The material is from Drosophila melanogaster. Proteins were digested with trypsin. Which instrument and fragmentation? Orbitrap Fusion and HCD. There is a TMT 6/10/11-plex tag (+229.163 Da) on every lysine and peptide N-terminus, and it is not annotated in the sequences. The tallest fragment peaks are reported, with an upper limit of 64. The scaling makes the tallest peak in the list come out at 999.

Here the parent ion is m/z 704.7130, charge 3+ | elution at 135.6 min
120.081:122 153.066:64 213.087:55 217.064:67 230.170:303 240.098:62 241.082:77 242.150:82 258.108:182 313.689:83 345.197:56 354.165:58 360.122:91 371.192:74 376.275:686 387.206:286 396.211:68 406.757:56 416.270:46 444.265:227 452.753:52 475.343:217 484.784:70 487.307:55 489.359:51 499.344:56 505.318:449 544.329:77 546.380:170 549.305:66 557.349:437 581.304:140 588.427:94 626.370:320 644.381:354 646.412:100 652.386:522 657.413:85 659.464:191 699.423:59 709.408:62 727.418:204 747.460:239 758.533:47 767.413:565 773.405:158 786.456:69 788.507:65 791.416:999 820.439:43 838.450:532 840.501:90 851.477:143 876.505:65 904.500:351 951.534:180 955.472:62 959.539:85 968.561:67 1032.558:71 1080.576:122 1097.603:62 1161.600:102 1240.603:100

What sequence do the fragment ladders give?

The precursor sits at m/z 704.7130 with charge 3+, so the neutral mass is 2111.117 Da.

y series, read from the C-terminus, starting from water plus a proton (19.018):
y1 376.275: +357.257 = K(+229.16)
y2 505.318: +129.043 = E
y3 652.386: +147.068 = F
y4 767.413: +115.027 = D
y5 838.450: +71.037 = A
y6 951.534: +113.084 = L/I
y7 1080.576: +129.042 = E
Gap from the last y ion to MH+: 1031.55 = residues not identified by this step

b series, read from the N-terminus, beginning at a proton (1.007):
b1 345.197: +344.190 = D with the terminal +229.16
b2 444.265: +99.068 = V
b3 557.349: +113.084 = L/I
b4 644.381: +87.032 = S
b5 791.416: +147.035 = M(+15.99)
b6 904.500: +113.084 = L/I
b7 1032.558: +128.058 = Q
b8 1161.600: +129.042 = E

The matched sequence, DVLSM[Oxidation]IQELADFEK, has a theoretical mass of 2111.123 Da. Caveat: nothing in these steps tells L from I.

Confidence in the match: 99%
Annotated peaks: 120.081 imm F; 230.170 intact tag; 240.098 int QE-H2O; 242.150 int IQ; 258.108 int QE; 345.197 b1; 371.192 int IQE; 376.275 y1; 416.270 a2; 444.265 b2; 487.307 y2-H2O; 505.318 y2; 557.349 b3; 626.370 b4-H2O; 644.381 b4; 652.386 y3; 727.418 b5-CH4SO; 767.413 y4; 773.405 b5-H2O; 791.416 b5; 820.439 y5-H2O; 838.450 y5; 840.501 b6-CH4SO; 876.505 a6; 904.500 b6; 951.534 y6; 968.561 b7-CH4SO; 1032.558 b7; 1080.576 y7; 1097.603 b8-CH4SO; 1161.600 b8
Another precursor seems to contribute: NTVLEM[Oxidation]TDLPTFAFLR, charge 3, m/z 705.04; its peaks: 544.329 b3; 657.413 b4; 786.456 b5; 851.477 y7